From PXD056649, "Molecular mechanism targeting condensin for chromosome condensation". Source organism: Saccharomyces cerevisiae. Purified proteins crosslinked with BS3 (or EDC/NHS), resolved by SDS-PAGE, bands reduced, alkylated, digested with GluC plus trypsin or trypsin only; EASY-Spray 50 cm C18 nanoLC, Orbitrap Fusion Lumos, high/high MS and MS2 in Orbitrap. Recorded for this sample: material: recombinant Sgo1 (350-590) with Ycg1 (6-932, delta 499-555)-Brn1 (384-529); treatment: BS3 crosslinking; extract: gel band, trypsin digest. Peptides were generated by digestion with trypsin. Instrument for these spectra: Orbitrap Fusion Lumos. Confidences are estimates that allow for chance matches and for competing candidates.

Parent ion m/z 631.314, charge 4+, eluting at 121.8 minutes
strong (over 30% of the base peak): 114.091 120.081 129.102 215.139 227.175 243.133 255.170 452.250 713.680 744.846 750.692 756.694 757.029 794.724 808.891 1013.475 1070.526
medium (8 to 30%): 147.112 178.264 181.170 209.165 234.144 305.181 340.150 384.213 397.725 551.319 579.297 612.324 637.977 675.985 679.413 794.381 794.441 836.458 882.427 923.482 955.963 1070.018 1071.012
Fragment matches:
y19 3+ isotope: 757.029
a2: 227.175
a1: 114.091
y17 2+: 1013.475
y19 3+: 756.694
imm. F: 120.081
int LE-CO: 215.139
y13 2+: 744.846
y18 3+: 713.680
y1-H2O: 129.102
int LE: 243.133
y18 2+ isotope: 1070.526
y4: 452.250
y14 2+: 808.891
b2: 255.170
y8: 923.482
b3: 384.213
y10 2+: 579.297
y15 2+: 882.427
y2: 234.144
y5: 551.319
y7: 794.441
y18 2+: 1070.018
y17 3+: 675.985
y6: 679.413
y1: 147.112
y16 2+: 955.963
y3: 305.181
y7 2+: 397.725
b5: 612.324
Candidate: (+42.01)-VLEIDFFKTDDSFEDKVFASK (confidence 75%)
Neutral mass: 2521.227 Da